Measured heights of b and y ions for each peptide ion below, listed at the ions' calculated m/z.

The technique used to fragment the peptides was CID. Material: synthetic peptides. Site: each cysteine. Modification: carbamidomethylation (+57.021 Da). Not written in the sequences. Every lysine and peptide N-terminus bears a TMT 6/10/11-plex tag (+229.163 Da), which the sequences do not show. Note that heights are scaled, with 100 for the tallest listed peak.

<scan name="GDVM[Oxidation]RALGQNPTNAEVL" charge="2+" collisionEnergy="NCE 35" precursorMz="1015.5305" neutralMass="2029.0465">
<masses>402.219 743.393 800.409 804.424 835.928 900.449 949.983 988.545 1173.625 1287.668 1628.842</masses>
<heights>33 20 40 53 33 100 67 20 13 27 13</heights>
<assignment>"b2+" "y7+" "b13++" "b5+" "b14++" "b15++" "b16++" "b7+" "b9+" "b10+" "y15+"</assignment>
</scan>

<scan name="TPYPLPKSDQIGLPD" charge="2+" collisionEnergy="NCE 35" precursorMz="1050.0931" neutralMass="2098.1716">
<masses>331.218 591.334 628.394 729.424 754.930 793.453 801.471 836.461 849.995 878.506 884.988 898.524 935.048 983.574 1255.781 1298.715 1457.840 1508.852 1768.968</masses>
<heights>4 6 2 32 1 8 8 7 18 47 6 2 100 5 2 9 4 6 6</heights>
<assignment>"b1+" "b3+" "b7++" "b9++" "y12++" "b10++" "b5+" "y13++" "b11++" "b12++" "y14++" "b6+" "b13++" "b14++" "b7+" "y10+" "b9+" "y12+" "y14+"</assignment>
</scan>

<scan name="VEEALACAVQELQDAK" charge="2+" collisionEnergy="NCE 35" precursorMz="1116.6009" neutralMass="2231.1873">
<masses>329.239 376.276 447.313 458.281 587.324 615.848 658.361 690.398 731.382 771.445 803.482 842.482 887.964 932.525 1002.513 1060.584 1073.550 1159.652 1172.618 1230.689 1300.677 1390.720 1429.719 1461.757 1542.803 1574.841 1645.878 1670.862 1774.921 1785.889 1856.926 1903.963</masses>
<heights>10 45 77 12 73 8 43 58 27 85 58 85 15 100 67 67 70 22 83 70 30 22 22 62 65 12 52 18 15 80 15 12</heights>
<assignment>"b1+" "y1+" "y2+" "b2+" "b3+" "y9++" "b4+" "y4+" "y11++" "b5+" "y5+" "b6+" "y14++" "y6+" "b7+" "y7+" "b8+" "y8+" "b9+" "y9+" "b10+" "y10+" "b11+" "y11+" "b12+" "y12+" "y13+" "b13+" "y14+" "b14+" "b15+" "y15+"</assignment>
</scan>

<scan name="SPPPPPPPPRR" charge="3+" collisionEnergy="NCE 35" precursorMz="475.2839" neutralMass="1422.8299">
<masses>175.119 263.166 311.693 317.202 331.220 360.219 408.746 414.255 428.273 457.272 505.798 511.308 525.326 554.325 608.361 622.378 625.366 705.413 719.431 816.484</masses>
<heights>7 3 17 24 1 52 46 35 7 20 3 8 32 15 6 100 17 4 82 15</heights>
<assignment>"y1+" "y4++" "y5++" "b1+" "y2+" "y6++" "y7++" "b2+" "y3+" "y8++" "y9++" "b3+" "y4+" "y10++" "b4+" "y5+" "b10++" "b5+" "y6+" "y7+"</assignment>
</scan>